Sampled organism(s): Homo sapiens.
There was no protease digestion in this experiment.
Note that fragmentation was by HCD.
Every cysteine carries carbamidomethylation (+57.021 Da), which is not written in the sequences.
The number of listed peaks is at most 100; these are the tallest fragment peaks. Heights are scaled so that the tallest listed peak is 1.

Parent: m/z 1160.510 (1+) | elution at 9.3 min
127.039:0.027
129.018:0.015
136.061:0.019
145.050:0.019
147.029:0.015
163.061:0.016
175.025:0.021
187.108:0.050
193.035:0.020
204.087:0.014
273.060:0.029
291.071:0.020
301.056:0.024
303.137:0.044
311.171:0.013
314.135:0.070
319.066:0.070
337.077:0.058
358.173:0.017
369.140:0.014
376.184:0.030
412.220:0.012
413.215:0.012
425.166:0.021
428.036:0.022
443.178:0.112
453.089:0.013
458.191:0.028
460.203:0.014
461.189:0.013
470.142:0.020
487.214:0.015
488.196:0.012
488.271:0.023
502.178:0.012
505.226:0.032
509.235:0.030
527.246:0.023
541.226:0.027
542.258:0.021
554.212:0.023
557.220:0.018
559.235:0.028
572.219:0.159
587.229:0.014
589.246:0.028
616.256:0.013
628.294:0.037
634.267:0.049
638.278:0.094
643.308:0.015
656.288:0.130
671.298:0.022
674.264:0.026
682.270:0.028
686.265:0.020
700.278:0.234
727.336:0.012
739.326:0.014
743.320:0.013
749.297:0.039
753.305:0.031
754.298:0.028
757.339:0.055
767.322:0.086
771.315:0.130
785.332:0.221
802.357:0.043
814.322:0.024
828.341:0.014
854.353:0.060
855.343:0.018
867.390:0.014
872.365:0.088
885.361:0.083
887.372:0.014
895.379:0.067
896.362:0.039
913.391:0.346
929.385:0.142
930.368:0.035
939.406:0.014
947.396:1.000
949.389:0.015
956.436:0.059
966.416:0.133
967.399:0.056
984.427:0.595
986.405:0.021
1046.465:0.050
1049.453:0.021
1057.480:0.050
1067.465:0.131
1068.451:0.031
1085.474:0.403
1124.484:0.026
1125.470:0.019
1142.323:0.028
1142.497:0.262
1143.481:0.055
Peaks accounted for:
y4: 376.184
y5: 505.226
y6: 634.267
y7: 749.297
y9: 947.396
y10: 1046.465
b4: 311.171
b5: 412.220
b6: 527.246
b7: 656.288
b8: 785.332
b9: 913.391
b10: 984.427
b11: 1085.474
y4-H2O: 358.173
y6-H2O: 616.256
y9-H2O: 929.385
y9-NH3: 930.368
b6-H2O: 509.235
b7-H2O: 638.278
b8-H2O: 767.322
b9-H2O: 895.379
b9-NH3: 896.362
b10-H2O: 966.416
b10-NH3: 967.399
b11-H2O: 1067.465
b11-NH3: 1068.451
a7: 628.294
a8: 757.339
a10: 956.436
a11: 1057.480
p-H2O: 1142.497
p-NH3: 1143.481
internal PTD: 314.135
internal PTDE: 443.178
internal EEQA: 458.191
internal DEEQ: 502.178
internal PTDEE: 572.219
internal PTDEEQ: 700.278
Possible peptides: {"GGVPTDEEQATG": 0.99}
Mods: none; Molecular formula: C46H73N13O22; Monoisotopic mass: 1159.4993 Da; Bonds covered: 10 of 11; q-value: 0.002; Taxon: Homo sapiens